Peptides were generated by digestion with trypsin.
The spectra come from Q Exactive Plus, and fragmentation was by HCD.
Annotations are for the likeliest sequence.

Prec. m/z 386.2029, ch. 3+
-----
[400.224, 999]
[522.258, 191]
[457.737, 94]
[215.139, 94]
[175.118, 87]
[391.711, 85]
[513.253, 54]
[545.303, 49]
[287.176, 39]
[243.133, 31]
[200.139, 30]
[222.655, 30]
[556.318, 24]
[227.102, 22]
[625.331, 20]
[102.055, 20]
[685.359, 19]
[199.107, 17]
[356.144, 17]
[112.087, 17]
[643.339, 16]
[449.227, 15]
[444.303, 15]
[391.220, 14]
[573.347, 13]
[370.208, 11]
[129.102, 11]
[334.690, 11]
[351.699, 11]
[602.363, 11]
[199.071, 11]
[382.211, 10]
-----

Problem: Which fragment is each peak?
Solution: 102.055 Imm-E | 112.087 Imm-R-NH3 | 175.118 y1 | 199.107 internal PE-CO | 215.139 a2 | 222.655 y3^2 | 227.102 internal PE | 243.133 b2 | 287.176 y4^2 | 351.699 y5^2 | 356.144 internal PEE | 391.220 y6-H2O^2 | 391.711 y6-NH3^2 | 400.224 y6^2 | 444.303 y3 | 449.227 y7-NH3^2 | 457.737 y7^2 | 513.253 y8-H2O^2 | 522.258 y8^2 | 556.318 y4-NH3 | 573.347 y4 | 625.331 internal PEEIR | 685.359 y5-NH3

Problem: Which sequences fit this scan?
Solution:
  IEDPEEIRR 99%